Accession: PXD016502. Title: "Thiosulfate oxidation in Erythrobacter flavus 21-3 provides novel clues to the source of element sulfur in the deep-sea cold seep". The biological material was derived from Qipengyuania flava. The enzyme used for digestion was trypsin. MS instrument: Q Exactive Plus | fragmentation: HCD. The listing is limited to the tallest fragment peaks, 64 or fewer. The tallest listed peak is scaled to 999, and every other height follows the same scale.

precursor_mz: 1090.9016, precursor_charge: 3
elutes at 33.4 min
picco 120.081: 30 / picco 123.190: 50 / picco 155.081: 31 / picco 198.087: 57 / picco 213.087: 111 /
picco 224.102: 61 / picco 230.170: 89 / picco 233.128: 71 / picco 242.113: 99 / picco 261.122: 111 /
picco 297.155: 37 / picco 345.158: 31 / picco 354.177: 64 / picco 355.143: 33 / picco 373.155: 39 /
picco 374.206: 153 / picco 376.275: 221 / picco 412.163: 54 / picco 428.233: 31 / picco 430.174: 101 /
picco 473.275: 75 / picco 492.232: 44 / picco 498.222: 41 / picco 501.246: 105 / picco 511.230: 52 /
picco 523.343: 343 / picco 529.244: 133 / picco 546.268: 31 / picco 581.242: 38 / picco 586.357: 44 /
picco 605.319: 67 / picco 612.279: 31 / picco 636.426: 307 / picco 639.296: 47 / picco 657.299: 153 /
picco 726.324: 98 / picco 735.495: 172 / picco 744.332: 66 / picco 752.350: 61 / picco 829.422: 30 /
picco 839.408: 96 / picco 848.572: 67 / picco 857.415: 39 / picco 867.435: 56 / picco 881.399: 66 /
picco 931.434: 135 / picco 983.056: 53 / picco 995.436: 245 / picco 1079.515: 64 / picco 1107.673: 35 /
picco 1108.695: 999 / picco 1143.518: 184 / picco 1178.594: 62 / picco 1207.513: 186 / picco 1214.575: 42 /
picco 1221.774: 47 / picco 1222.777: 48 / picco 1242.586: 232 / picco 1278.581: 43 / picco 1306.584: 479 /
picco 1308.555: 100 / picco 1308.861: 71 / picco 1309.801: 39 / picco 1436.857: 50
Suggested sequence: (tmt)-M(ox)DIM(ox)ENPDVPGSMGVQSIPYLVLFK(tmt)
Match confidence: 99%
Modified residues: a TMT 6/10/11-plex tag on the N-terminus, oxidation on M1, oxidation on M4 and a TMT 6/10/11-plex tag on K25
Chemical formula: C141[13C]8H238N30[15N]2O43S3
Theoretical neutral mass: 3269.6792 Da
Precursor error: +1.2 ppm
Share of listed intensity explained: 76%
Bonds covered: 15 of 24
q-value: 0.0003
Protein match: Thioredoxin (trxA, A0A222EV50)
Residues: 57-81
Protein's organism: Qipengyuania flava
Observed mass: 3269.683 Da
Peak annotations: y1+ at 376.275; y2+ at 523.343; y3+ at 636.426; y4+ at 735.495; y5+ at 848.572; y7+ at 1108.695; y8+ at 1221.774; y10+ at 1436.857; y16++ at 983.056; b2+ at 492.232; b3+ at 605.319; b4+ at 752.350; b5+ at 881.399; b6+ at 995.436; b8+ at 1207.513; b9+ at 1306.584; b2-CH4SO+ at 428.233; b6-CH4SO+ at 931.434; b8-CH4SO+ at 1143.518; b9-CH4SO+ at 1242.586; a9+ at 1278.581; internal PG at 155.081; internal PD at 213.087; internal PGS-H2O at 224.102; internal PY-CO at 233.128; internal PGS at 242.113; internal PY at 261.122; internal PGSM at 373.155; internal IPY at 374.206; internal PGSMG at 430.174; internal PYLV at 473.275; internal PGSMGV at 529.244; internal PYLVL at 586.357; immonium F at 120.081; whole tag at 230.170; y8+ M+1 at 1222.777